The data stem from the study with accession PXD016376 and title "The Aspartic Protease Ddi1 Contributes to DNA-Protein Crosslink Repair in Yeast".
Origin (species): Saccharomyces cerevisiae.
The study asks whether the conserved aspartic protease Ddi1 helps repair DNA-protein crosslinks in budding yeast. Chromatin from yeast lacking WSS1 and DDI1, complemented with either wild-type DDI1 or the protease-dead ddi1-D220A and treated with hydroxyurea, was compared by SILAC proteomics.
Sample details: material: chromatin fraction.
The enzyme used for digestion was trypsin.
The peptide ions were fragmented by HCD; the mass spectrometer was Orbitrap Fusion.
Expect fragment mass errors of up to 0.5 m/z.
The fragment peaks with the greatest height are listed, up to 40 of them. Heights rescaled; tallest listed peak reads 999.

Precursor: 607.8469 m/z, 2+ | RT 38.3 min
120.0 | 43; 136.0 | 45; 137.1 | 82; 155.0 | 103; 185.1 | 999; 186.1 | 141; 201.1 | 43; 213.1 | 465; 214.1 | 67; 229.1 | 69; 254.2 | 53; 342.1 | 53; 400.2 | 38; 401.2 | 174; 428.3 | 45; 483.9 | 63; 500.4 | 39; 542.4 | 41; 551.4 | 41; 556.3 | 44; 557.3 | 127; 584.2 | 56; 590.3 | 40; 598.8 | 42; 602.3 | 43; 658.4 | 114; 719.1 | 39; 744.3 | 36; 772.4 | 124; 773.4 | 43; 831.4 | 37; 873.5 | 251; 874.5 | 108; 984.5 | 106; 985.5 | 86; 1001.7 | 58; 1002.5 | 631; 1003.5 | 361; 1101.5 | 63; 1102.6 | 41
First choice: LVETNTGVFVK(+8.01), near certain
Chemical formula: C49[13C]6H91N11[15N]2O17 | Calculated mass: 1213.6798 Da | Precursor mass error: -0.4 ppm | Intensity explained: 81% | Cleavages seen: 9 of 10 | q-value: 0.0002 | From protein: Ribosome biogenesis protein RLP7 (RLP7, P40693) | Neutral mass: 1213.679 Da | Order taken from the database: T6-G7
Peaks accounted for: 155.0 -> y1, 254.2 -> y2, 401.2 -> y3, 500.4 -> y4, 658.4 -> y6, 772.4 -> y7, 873.5 -> y8, 1002.5 -> y9, 1101.5 -> y10, 551.4 -> y10 2+, 213.1 -> b2, 342.1 -> b3, 137.1 -> y1-H2O, 428.3 -> y8-H2O 2+, 984.5 -> y9-H2O, 185.1 -> a2, 557.3 -> y5 or b5, 598.8 -> prec-H2O 2+, 120.0 -> Imm-F, 773.4 -> y7 iso1, 874.5 -> y8 iso1, 1003.5 -> y9 iso1, 1102.6 -> y10 iso1